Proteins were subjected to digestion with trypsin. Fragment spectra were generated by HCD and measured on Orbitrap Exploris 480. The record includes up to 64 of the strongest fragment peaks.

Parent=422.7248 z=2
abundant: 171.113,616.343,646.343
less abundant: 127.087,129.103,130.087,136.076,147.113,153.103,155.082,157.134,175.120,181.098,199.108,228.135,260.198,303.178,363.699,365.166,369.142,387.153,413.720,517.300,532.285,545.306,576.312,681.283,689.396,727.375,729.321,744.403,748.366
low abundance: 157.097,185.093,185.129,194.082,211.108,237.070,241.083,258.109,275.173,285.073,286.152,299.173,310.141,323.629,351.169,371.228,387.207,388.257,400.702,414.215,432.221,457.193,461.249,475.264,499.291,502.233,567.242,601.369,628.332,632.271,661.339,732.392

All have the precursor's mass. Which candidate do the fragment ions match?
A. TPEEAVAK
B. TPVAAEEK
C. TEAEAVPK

A
b and y ions matched: 6 for A, 3 for B and 1 for C.

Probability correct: 95%
Peak assignments: y1 147.113, y4 388.257, y5 517.300, y6 646.343, b2 199.108, b4 457.193, y1-H2O 129.103, y1-NH3 130.087, y4-NH3 371.228, y5-H2O 499.291, y6-H2O 628.332, b2-H2O 181.098, b3-H2O 310.141, a2 171.113, precursor-H2O++ 413.720, precursor-NH3++ 414.215